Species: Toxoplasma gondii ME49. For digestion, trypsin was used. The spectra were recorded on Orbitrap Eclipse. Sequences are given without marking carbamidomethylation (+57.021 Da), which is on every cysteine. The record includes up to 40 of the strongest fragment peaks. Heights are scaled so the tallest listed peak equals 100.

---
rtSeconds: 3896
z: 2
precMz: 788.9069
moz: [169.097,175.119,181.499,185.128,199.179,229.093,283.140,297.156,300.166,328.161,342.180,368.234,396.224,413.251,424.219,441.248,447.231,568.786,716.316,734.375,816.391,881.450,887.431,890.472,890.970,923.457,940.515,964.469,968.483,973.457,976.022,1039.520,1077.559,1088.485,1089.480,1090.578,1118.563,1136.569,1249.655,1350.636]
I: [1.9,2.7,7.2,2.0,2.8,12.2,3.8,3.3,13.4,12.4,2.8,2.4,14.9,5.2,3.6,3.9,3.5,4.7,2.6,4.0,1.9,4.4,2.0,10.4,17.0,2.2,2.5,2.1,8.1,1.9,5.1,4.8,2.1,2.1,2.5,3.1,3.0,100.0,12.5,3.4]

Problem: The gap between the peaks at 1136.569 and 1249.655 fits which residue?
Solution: The gap comes to 113.086. The residue that fits is leucine or isoleucine (L/I), residue mass 113.084.

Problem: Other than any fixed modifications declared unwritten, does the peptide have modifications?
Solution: No, nothing to report.

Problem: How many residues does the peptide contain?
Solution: 17 residues in total.

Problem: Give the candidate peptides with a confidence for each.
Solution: GGNVLPASFSTVGSAGR (prob. 99%)

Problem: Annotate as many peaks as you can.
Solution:
  169.097 internal PA
  175.119 y1
  229.093 b3
  300.166 a4
  328.161 b4
  413.251 a5
  424.219 b5-NH3
  441.248 b5
  447.231 y5
  568.786 y12²⁺
  734.375 y8
  881.450 y9
  968.483 y10
  1039.520 y11
  1118.563 y12-H2O
  1136.569 y12
  1249.655 y13

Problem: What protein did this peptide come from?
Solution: MIF4G domain-containing protein (TGME49_254940, S8GIF7), residues 1153 to 1169.

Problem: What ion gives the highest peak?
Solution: The ion y12 gives the peak at m/z 1136.569; it corresponds to the last 12 residues (PASFSTVGSAGR), charge 1+.